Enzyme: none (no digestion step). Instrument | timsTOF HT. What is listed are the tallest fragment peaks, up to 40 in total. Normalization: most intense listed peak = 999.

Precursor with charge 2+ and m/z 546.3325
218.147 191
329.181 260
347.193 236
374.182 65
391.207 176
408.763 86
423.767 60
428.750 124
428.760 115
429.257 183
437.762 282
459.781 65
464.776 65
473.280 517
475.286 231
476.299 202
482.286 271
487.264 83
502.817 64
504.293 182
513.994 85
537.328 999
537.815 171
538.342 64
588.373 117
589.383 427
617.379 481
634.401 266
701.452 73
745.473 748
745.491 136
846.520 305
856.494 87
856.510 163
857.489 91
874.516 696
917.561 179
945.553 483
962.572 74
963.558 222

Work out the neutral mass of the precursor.
A neutral mass of 1090.650 Da follows from (m/z − 1.00728) × 2.

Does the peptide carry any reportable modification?
No modifications to list.

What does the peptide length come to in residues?
9 residues in total.

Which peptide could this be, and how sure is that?
SFRLIKEAK
How sure: firm
Competing matches: -

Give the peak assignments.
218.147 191 ?
329.181 260 y(3)-18
347.193 236 y(3)
374.182 65 b(3)-17
391.207 176 b(3)
408.763 86 ?
423.767 60 ?
428.750 124 ?
428.760 115 b(7)-18^2
429.257 183 ?
437.762 282 b(7)^2
459.781 65 ?
464.776 65 ?
473.280 517 b(8)^2
475.286 231 y(4)
476.299 202 a(4)
482.286 271 ?
487.264 83 b(4)-17
502.817 64 y(8)^2
504.293 182 b(4)
513.994 85 ?
537.328 999 precursor-18^2
537.815 171 precursor-17^2
538.342 64 ?
588.373 117 y(5)
589.383 427 a(5)
617.379 481 b(5)
634.401 266 ?
701.452 73 y(6)
745.473 748 b(6)
745.491 136 ?
846.520 305 a(7)
856.494 87 ?
856.510 163 b(7)-18
857.489 91 b(7)-17
874.516 696 b(7)
917.561 179 a(8)
945.553 483 b(8)
962.572 74 ?
963.558 222 ?

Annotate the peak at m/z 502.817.
That peak, m/z 502.817, is y(8)^2: the last 8 residues (FRLIKEAK), charge 2+.

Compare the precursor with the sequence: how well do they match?
The calculated m/z equals 546.3322; accordingly, the error equals +0.5 ppm.

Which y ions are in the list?
y3, y4, y5, y6 and y8.